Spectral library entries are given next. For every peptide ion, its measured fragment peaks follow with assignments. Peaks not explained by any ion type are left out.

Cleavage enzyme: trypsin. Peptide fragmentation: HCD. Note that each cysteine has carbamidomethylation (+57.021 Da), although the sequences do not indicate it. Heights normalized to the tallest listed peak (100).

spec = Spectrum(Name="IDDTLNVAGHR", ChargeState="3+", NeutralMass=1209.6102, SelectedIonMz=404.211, peaks=[(766.430, 25, "y7"), (749.404, 7, "y7-NH3"), (653.349, 76, "y6"), (636.327, 18, "y6-NH3"), (539.304, 40, "y5"), (445.194, 16, "b4"), (440.238, 100, "y4"), (427.183, 12, "b4-H2O"), (423.213, 8, "y4-NH3"), (369.201, 58, "y3"), (352.174, 8, "y3-NH3"), (332.109, 37, "internal-DDT"), (314.099, 25, "internal-DDT-H2O"), (231.061, 25, "internal-DD"), (229.119, 9, "b2"), (228.134, 7, "internal-LN"), (220.623, 5, "y4(2+)"), (217.084, 11, "internal-DT"), (215.140, 5, "internal-TL"), (203.066, 10, "internal-DD-CO"), (201.124, 19, "a2"), (200.140, 4, "internal-LN-CO"), (197.129, 6, "internal-TL-H2O"), (195.087, 17, "internal-GH"), (189.087, 10, "internal-DT-CO"), (187.144, 20, "internal-TL-CO"), (175.119, 37, "y1"), (167.094, 6, "internal-GH-CO"), (158.093, 5, "y1-NH3")])
Probability correct: 0.99

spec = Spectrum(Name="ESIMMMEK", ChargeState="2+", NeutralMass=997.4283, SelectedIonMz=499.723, peaks=[(782.365, 9, "y6"), (669.277, 51, "y5"), (538.238, 40, "y4"), (407.195, 26, "y3"), (312.156, 13, "b3-H2O"), (276.156, 18, "y2"), (258.146, 17, "y2-H2O"), (217.083, 10, "b2"), (199.072, 13, "b2-H2O"), (189.087, 13, "a2"), (147.113, 76, "y1"), (130.087, 40, "y1-NH3"), (129.102, 100, "y1-H2O")])
Probability correct: 0.99

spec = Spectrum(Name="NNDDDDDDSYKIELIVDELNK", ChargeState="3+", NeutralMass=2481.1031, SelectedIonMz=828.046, peaks=[(1185.665, 57, "y10"), (1072.591, 52, "y9"), (1070.004, 33, "y18(2+)"), (954.969, 29, "y16(2+)"), (943.549, 41, "y8"), (830.465, 49, "y7"), (717.383, 100, "y6"), (618.309, 56, "y5"), (600.296, 23, "y5-H2O"), (503.283, 50, "y4"), (327.093, 26, "b3-NH3"), (261.159, 69, "y2"), (244.132, 22, "y2-NH3"), (229.094, 59, "b2"), (212.068, 47, "b2-NH3")])
Probability correct: 0.99

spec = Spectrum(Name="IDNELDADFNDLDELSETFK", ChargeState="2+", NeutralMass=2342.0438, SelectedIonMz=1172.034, peaks=[(1871.869, 31, "y16"), (1758.788, 100, "y15"), (1741.741, 22, "y15-NH3"), (1643.766, 64, "y14"), (1572.730, 73, "y13"), (1457.682, 48, "y12"), (1310.625, 66, "y11"), (1293.577, 15, "y11-NH3"), (1196.568, 41, "y10"), (1081.532, 31, "y9"), (968.459, 60, "y8"), (869.363, 13, "b8-NH3"), (853.428, 30, "y7"), (771.345, 16, "b7"), (724.393, 31, "y6"), (700.316, 18, "b6"), (611.302, 50, "y5"), (585.282, 18, "b5"), (557.295, 15, "a5"), (524.276, 26, "y4"), (472.205, 94, "b4"), (455.177, 31, "b4-NH3"), (454.198, 18, "b4-H2O"), (444.213, 17, "a4"), (395.230, 31, "y3"), (359.121, 46, "internal-DNE"), (357.177, 23, "internal-NEL"), (343.163, 52, "b3"), (294.181, 26, "y2"), (244.093, 34, "internal-NE"), (230.077, 18, "internal-DN"), (229.119, 30, "b2"), (226.082, 17, "internal-NE-H2O"), (216.097, 16, "internal-NE-CO"), (201.123, 15, "a2")])
Probability correct: 0.99

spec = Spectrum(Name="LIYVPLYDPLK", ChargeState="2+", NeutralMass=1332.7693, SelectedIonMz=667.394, peaks=[(1107.610, 26, "y9"), (944.546, 18, "y8"), (845.478, 100, "y7"), (748.422, 5, "y6"), (635.340, 13, "y5"), (489.234, 23, "internal-PLYD"), (472.274, 9, "y4"), (423.243, 9, "y7(2+)"), (390.239, 35, "b3"), (357.251, 43, "y3"), (277.155, 7, "internal-IY"), (249.160, 7, "internal-IY-CO"), (227.176, 55, "b2"), (211.145, 17, "internal-PL"), (199.181, 66, "a2"), (183.151, 14, "internal-PL-CO"), (147.113, 15, "y1")])
Probability correct: 0.99